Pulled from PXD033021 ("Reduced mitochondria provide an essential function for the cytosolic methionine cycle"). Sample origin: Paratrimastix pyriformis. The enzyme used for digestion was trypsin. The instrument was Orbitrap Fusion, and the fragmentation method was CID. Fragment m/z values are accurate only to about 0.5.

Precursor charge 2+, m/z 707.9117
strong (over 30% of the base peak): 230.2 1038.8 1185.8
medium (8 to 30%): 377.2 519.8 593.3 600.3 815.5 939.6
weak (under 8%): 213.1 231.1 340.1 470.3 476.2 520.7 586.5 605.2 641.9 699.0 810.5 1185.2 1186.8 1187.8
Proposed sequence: (+229.16)-TIGVPLEVFPN - 0.99
Share of listed intensity explained: 80%
Cleavages seen: 5 of 10
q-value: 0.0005
Protein: NAD(P) transhydrogenase, mitochondrial (PAPYR_8461, B0F474)
Position in protein: 536-546
Precursor neutral mass: 1413.809 Da
Order taken from the database: T1-V4, P5-L6, P10-N11
Annotation: [(230.2, "y2"), (377.2, "y3"), (476.2, "y4"), (815.5, "y7"), (600.3, "b4"), (810.5, "b6"), (939.6, "b7"), (1038.8, "b8"), (1185.8, "b9"), (213.1, "y2-NH3"), (699.0, "prec-H2O++"), (1186.8, "b9 isotope")]